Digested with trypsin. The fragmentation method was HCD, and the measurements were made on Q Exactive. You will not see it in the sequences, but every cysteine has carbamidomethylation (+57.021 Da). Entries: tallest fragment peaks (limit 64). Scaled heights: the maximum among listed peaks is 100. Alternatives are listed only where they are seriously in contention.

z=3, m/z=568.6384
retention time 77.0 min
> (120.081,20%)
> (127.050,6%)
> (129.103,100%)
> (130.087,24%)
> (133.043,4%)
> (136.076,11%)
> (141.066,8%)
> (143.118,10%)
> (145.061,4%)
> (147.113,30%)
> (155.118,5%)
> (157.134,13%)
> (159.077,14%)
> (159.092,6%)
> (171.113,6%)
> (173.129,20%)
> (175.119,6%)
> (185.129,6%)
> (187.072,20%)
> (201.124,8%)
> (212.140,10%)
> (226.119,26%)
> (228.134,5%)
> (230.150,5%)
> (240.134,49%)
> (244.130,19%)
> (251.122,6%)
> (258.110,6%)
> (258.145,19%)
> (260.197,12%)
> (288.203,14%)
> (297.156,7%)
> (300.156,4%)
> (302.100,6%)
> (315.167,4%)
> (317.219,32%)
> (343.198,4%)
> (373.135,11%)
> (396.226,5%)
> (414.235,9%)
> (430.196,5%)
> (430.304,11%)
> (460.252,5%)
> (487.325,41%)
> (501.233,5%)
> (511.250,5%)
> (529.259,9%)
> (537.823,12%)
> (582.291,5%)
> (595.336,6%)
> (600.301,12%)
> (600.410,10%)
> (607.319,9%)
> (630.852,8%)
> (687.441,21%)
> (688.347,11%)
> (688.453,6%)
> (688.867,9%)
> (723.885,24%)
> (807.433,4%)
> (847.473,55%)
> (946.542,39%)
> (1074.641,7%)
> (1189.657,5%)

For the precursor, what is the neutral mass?
1702.893 Da, obtained as 3 × (m/z − 1.00728).

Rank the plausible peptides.
GSIADADKVCSIGLGLK
Posterior probability: 99%
Other possibilities: none close

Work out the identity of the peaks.
y1+ 147.113 | y2+ 260.197 | y3+ 317.219 | y4+ 430.304 | y5+ 487.325 | y6+ 600.410 | y7+ 687.441 | y8+ 847.473 | y9+ 946.542 | y10+ 1074.641 | y10++ 537.823 | y11+ 1189.657 | y11++ 595.336 | y12++ 630.852 | y14++ 723.885 | b2+ 145.061 | b3+ 258.145 | y1-H2O+ 129.103 | y1-NH3+ 130.087 | b2-H2O+ 127.050 | b3-H2O+ 240.134 | a3+ 230.150 | int IG-CO 143.118 | int IA-CO 157.134 | int AD-CO 159.077 | int IG 171.113 | int SI-CO 173.129 | int IA 185.129 | int AD 187.072 | int SI 201.124 | int GLG 228.134 | int DK 244.130 | int ADA 258.110 | int IAD 300.156 | int DAD 302.100 | int ADK 315.167 | int DKV 343.198 | int ADAD 373.135 | int ADKV 414.235 | int DADK 430.196 | C(cam) immonium 133.043

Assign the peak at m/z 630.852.
mz=630.852; ion=y12++; description=the last 12 residues (ADKVCSIGLGLK), charge 2+

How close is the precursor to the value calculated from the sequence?
The computed m/z is 568.6381; the error is therefore +0.6 ppm.

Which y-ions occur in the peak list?
y1, y2, y3, y4, y5, y6, y7, y8, y9, y10, y11, y12 and y14.